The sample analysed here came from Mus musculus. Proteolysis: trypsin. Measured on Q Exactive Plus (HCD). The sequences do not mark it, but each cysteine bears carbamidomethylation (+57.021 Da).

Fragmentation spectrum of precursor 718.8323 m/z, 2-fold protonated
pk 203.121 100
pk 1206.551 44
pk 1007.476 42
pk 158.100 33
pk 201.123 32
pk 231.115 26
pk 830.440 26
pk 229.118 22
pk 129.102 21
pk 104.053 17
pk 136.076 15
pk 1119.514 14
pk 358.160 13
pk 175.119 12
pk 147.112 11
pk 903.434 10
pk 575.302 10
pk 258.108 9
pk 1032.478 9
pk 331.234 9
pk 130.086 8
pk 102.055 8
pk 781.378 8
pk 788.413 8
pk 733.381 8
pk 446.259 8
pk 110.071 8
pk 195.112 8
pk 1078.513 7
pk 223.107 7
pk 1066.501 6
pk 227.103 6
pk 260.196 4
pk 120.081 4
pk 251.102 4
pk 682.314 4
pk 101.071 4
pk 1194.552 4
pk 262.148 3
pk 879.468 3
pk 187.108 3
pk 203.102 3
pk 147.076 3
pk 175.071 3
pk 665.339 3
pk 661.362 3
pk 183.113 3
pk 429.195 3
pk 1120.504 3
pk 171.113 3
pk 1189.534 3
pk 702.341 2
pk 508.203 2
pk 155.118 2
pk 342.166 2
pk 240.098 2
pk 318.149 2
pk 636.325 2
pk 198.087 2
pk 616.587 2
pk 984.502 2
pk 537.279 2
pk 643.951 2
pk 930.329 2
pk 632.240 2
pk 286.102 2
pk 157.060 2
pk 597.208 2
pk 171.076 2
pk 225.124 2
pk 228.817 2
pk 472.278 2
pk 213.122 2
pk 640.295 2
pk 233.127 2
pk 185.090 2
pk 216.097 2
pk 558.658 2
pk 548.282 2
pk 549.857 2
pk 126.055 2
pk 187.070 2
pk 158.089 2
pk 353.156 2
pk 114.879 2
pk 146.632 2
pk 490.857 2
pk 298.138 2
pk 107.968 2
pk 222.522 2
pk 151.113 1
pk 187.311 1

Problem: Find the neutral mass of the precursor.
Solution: M = (m/z − 1.00728) × 2 = 1435.650 Da.

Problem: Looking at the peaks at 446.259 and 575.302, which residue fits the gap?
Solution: The gap equals 129.043 and corresponds to glutamate (E), which has a residue mass of 129.043.

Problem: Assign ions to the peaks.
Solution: 147.112 y1 | 260.196 y2 | 331.234 y3 | 446.259 y4 | 575.302 y5 | 788.413 y7 | 903.434 y8 | 1032.478 y9 | 1119.514 y10 | 1206.551 y11 | 231.115 b2 | 318.149 b3 | 129.102 y1-H2O | 130.086 y1-NH3 | 203.121 a2 | 147.076 SS-CO internal | 157.060 SS-H2O internal | 175.071 SS internal | 187.070 DA internal | 187.108 VS internal | 201.123 VE-CO internal | 229.118 VE internal | 429.195 EDAL internal | 102.055 Imm-E | 104.053 Imm-M

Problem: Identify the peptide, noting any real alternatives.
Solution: MVSSEDNVEDALK - 99%

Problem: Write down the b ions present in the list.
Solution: b2 and b3.

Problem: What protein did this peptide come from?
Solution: Double zinc ribbon and ankyrin repeat-containing protein 1 (Dzank1, Q8C008), residues 109 to 121.

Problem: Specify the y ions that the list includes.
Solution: y1, y2, y3, y4, y5, y7, y8, y9, y10 and y11.

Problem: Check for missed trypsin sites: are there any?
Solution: Missed cleavages: none.